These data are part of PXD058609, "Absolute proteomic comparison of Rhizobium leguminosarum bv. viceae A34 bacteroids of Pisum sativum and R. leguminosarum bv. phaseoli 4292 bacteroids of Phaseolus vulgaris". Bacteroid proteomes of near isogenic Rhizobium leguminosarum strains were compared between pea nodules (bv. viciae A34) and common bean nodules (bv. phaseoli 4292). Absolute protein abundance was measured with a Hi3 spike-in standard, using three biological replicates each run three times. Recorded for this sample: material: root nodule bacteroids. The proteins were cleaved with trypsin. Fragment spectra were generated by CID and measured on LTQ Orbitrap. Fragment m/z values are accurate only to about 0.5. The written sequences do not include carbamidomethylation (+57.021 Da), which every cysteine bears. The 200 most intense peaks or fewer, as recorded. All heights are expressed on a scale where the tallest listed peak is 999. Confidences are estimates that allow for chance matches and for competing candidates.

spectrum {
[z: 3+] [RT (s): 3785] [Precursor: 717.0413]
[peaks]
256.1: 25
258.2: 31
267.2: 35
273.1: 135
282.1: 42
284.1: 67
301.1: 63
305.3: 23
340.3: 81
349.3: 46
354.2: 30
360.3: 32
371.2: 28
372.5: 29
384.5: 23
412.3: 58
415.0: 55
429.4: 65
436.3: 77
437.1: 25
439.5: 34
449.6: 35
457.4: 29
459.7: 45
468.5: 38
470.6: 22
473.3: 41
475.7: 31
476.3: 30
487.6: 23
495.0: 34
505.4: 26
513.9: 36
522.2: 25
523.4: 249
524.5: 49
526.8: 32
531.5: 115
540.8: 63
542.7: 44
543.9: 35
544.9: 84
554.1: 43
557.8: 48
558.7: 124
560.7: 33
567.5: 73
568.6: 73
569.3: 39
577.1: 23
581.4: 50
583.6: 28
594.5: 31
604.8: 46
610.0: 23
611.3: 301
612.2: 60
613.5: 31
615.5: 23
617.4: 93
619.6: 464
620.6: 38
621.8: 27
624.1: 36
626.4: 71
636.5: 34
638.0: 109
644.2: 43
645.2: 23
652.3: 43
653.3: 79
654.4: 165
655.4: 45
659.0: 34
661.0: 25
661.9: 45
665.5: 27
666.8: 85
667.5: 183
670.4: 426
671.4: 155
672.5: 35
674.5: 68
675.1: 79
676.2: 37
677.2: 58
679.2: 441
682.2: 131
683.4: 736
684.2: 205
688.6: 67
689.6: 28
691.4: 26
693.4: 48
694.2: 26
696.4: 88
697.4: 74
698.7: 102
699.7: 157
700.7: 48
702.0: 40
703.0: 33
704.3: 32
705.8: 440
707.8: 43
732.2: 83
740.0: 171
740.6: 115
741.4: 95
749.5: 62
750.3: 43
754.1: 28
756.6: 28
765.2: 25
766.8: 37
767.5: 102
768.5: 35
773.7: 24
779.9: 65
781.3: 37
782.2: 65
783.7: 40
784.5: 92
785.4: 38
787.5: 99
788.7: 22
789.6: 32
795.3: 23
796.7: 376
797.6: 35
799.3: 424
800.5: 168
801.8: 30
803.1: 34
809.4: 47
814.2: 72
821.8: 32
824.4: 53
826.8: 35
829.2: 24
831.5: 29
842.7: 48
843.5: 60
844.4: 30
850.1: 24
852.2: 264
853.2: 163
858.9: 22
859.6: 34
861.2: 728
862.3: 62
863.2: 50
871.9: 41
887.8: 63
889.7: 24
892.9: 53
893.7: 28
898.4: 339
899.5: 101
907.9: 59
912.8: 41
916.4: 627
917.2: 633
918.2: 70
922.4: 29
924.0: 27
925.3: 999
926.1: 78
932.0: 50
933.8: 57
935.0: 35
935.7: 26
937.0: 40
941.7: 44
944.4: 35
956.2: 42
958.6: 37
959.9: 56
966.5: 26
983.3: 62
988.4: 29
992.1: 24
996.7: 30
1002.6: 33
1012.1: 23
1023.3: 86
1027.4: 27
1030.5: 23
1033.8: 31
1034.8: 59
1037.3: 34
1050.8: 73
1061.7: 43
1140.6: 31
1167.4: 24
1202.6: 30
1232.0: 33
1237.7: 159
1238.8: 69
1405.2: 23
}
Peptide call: NWQELIKPNKVEFSSSSR
Probability: 99%
Also possible: none close
Mods: none
Molecular formula: C95H149N27O30
Theoretical neutral mass: 2148.0964 Da
Intensity explained: 42%
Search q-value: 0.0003
Protein: DNA-directed RNA polymerase subunit alpha (rpoA, B5ZZ57)
Position in protein: 5-22
Taxon: Rhizobium leguminosarum
Fragment annotation: 349.3 y3, 436.3 y4, 523.4 y5, 670.4 y6, 799.3 y7, 898.4 y8, 1140.6 y10, 1237.7 y11, 619.6 y11++, 683.4 y12++, 740.0 y13++, 796.7 y14++, 531.5 y14+++, 861.2 y15++, 925.3 y16++, 679.2 y17+++, 784.5 b6, 740.6 b12++, 787.5 y14-H2O++, 852.2 y15-H2O++, 654.4 b5-NH3, 273.1 a2, 617.4 b10-H2O++ or y16+++, 524.5 y5 13C, 655.4 b5-NH3 13C, 785.4 b6 13C, 800.5 y7 13C, 899.5 y8 13C, 1238.8 y11 13C